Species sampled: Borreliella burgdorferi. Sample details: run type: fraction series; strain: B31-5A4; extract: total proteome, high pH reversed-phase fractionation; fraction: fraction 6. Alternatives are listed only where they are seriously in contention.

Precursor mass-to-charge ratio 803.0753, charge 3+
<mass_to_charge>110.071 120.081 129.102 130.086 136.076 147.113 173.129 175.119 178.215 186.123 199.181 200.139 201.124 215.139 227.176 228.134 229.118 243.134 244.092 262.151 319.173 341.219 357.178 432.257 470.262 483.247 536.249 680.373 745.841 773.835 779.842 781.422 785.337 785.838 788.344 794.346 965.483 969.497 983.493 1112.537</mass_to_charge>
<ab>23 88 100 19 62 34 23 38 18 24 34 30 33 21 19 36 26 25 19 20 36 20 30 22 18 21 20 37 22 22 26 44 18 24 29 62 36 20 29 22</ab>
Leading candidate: ILNINLEIENEEW(ox)TTFLGSR
Estimated confidence: 0.99
Modifications: oxidation on W13; Chemical formula: C107H167N27O36; Mass error: -1.1 ppm; Neutral mass: 2406.204 Da
Fragment matches: 120.08 -> imm. F | 781.42 -> y7 | 175.12 -> y1 | 680.37 -> y6 | 319.17 -> y3 | 965.48 -> y8-H2O | 199.18 -> a2 | 357.18 -> NLE internal | 983.49 -> y8 | 1112.54 -> y9 | 432.26 -> y4 | 483.25 -> y8-H2O^2 | 341.22 -> b3 | 262.15 -> y2 | 227.18 -> b2 | 470.26 -> INLE internal